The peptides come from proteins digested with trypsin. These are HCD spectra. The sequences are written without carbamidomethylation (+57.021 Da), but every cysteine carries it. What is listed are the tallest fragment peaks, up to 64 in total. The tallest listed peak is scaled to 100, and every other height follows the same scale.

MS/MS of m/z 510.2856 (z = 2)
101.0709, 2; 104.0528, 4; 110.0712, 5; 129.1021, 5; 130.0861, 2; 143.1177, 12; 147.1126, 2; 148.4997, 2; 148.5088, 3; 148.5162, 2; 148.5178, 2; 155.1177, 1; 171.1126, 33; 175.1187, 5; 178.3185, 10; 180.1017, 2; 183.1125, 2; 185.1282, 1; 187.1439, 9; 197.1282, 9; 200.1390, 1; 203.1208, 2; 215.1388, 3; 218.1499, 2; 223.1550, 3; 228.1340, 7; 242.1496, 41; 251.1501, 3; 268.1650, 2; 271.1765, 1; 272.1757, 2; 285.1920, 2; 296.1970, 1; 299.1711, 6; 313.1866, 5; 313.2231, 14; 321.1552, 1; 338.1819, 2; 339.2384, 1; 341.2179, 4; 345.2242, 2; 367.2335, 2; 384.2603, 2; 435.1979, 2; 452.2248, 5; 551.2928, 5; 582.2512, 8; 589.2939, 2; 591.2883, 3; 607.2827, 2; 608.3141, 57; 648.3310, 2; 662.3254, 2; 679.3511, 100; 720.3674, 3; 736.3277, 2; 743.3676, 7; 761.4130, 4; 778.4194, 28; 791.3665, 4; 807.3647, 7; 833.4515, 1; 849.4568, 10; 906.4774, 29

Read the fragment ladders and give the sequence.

Charge 2+ and m/z 510.2856 put the neutral mass of the precursor at 1018.557 Da.

y series, read from the C-terminus, beginning at water plus a proton (19.018):
y1 175.1187: +156.1009 = R
y2 338.1819: +163.0632 = Y
y3 452.2248: +114.0429 = N
y4 551.2928: +99.0680 = V
y5 608.3141: +57.0213 = G
y6 679.3511: +71.0370 = A
y7 778.4194: +99.0683 = V
y8 849.4568: +71.0374 = A
y9 906.4774: +57.0206 = G
Taking the last y ion from MH+ leaves 113.09 = L/I

b fragments, read from the N-terminus, starting with one proton (1.007):
b2 171.1126: +170.1053 = possibly A + V, or G + L/I
b3 242.1496: +71.0370 = A
b4 341.2179: +99.0683 = V

The spectrum is assigned to LGAVAGVNYR, calculated mass 1018.556 Da. The mass differences alone cannot distinguish L from I.

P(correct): 99%
Fragment matches: 143.1177 -> a2, 171.1126 -> b2, 175.1187 -> y1, 228.1340 -> internal GAV, 242.1496 -> b3, 299.1711 -> internal GAVA, 313.2231 -> a4, 321.1552 -> y2-NH3, 338.1819 -> y2, 341.2179 -> b4, 435.1979 -> y3-NH3, 452.2248 -> y3, 551.2928 -> y4, 591.2883 -> y5-NH3, 608.3141 -> y5, 662.3254 -> y6-NH3, 679.3511 -> y6, 778.4194 -> y7, 849.4568 -> y8, 906.4774 -> y9
Probably mixed in: TIAM[Oxidation]EDGLR [z=2] - 215.1388 -> b2, 345.2242 -> y3, 589.2939 -> y5, 736.3277 -> y6, 807.3647 -> y7